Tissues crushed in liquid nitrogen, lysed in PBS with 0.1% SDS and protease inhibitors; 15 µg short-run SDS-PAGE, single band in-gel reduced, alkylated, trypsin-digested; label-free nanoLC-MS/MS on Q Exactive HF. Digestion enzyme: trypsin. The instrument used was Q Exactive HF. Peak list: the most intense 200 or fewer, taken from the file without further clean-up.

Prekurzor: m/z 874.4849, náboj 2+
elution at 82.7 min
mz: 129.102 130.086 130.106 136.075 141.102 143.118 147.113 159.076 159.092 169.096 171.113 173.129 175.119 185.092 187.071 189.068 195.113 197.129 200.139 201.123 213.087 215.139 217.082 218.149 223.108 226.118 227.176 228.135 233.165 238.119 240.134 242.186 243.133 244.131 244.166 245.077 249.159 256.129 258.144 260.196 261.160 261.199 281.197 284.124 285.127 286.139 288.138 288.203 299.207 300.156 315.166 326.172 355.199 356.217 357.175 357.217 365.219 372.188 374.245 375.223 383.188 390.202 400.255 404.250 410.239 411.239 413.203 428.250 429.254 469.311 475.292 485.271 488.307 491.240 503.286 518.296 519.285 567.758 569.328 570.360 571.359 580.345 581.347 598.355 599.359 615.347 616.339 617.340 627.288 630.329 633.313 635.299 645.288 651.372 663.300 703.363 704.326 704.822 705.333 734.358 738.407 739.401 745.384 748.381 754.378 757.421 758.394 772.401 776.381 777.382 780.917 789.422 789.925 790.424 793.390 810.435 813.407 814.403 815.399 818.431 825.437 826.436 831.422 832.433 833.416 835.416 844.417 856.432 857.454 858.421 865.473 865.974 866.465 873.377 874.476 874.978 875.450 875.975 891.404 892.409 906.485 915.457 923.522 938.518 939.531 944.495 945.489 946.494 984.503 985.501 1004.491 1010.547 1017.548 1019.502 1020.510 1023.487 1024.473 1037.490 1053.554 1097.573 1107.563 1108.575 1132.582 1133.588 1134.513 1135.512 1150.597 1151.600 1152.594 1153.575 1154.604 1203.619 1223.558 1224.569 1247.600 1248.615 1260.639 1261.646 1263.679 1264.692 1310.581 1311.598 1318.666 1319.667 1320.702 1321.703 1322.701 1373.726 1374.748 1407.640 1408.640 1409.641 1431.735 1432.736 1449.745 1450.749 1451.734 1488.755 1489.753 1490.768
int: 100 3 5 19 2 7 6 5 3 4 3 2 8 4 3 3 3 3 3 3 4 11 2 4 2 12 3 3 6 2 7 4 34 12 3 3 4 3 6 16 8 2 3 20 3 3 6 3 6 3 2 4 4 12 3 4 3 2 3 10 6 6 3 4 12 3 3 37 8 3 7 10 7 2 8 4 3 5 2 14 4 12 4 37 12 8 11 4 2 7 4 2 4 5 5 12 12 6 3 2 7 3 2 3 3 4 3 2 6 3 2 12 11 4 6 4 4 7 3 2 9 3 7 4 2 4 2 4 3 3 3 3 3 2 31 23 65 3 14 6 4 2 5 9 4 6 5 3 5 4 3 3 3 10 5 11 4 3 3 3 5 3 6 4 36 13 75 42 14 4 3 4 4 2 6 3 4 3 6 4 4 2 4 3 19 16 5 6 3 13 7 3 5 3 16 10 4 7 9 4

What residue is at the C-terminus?
Leucine or isoleucine, symbol L/I.

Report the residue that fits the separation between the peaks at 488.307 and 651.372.
The residue mass of tyrosine (Y) is 163.063, which matches the gap of 163.065.

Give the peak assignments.
260.196 (y(2) +KL), 375.223 (y(3) +D), 488.307 (y(4) +L), 651.372 (y(5) +Y), 738.407 (y(6) +S), 825.437 (y(7) +S), 938.518 (y(8) +L), 1053.554 (y(9) +D), 1150.597 (y(10) +P), 1263.679 (y(11) +L), 1320.702 (y(12) +G), 1449.745 (y(13) +E), 789.422 (y(14)++ +K), 171.113 (b(2) +GL), 299.207 (b(3) +K), 428.250 (b(4) +E), 485.271 (b(5) +G), 598.355 (b(6) +L), 810.435 (b(8) +PD), 923.522 (b(9) +L), 1010.547 (b(10) +S), 1097.573 (b(11) +S), 1260.639 (b(12) +Y), 1373.726 (b(13) +L), 1488.755 (b(14) +D), 242.186 (y(2)-H2O), 1132.582 (y(10)-H2O), 1431.735 (y(13)-H2O), 780.917 (y(14)-NH3++), 281.197 (b(3)-H2O), 410.239 (b(4)-H2O), 580.345 (b(6)-H2O), 906.485 (b(9)-NH3), 143.118 (a(2)), 400.255 (a(4)), 570.360 (a(6)), 865.473 (parent-H2O++), 874.476 (parent++), 300.156 (int EGL), 315.166 (int KEG), 326.172 (int LPD), 413.203 (int PDLS), 663.300 (int PDLSSY), 136.075 (Y immonium), 261.199 (y(2) isotope), 411.239 (b(4)-H2O isotope), 429.254 (b(4) isotope), 571.359 (a(6) isotope), 581.347 (b(6)-H2O isotope), 599.359 (b(6) isotope), 789.925 (y(14)++ isotope), 790.424 (y(14)++ 2nd isotope), 826.436 (y(7) isotope), 865.974 (parent-H2O++ isotope), 874.978 (parent++ isotope), 1133.588 (y(10)-H2O isotope), 1151.600 (y(10) isotope), 1152.594 (y(10) 2nd isotope), 1261.646 (b(12) isotope), 1264.692 (y(11) isotope), 1321.703 (y(12) isotope), 1322.701 (y(12) 2nd isotope), 1432.736 (y(13)-H2O isotope), 1450.749 (y(13) isotope), 1489.753 (b(14) isotope), 1490.768 (b(14) 2nd isotope)

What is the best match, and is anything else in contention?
{"GLKEGLPDLSSYLDKL": "fairly high, 90%"}

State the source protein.
Tr-type G domain-containing protein (A0A7M7G7I0), residues 829 to 844.

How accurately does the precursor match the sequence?
Using the theoretical m/z of 874.4775, one obtains an error of +8.5 ppm.

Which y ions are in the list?
y2, y3, y4, y5, y6, y7, y8, y9, y10, y11, y12, y13 and y14.

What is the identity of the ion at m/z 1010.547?
It is b(10) at m/z 1010.547: the first 10 residues (GLKEGLPDLS), charge 1+.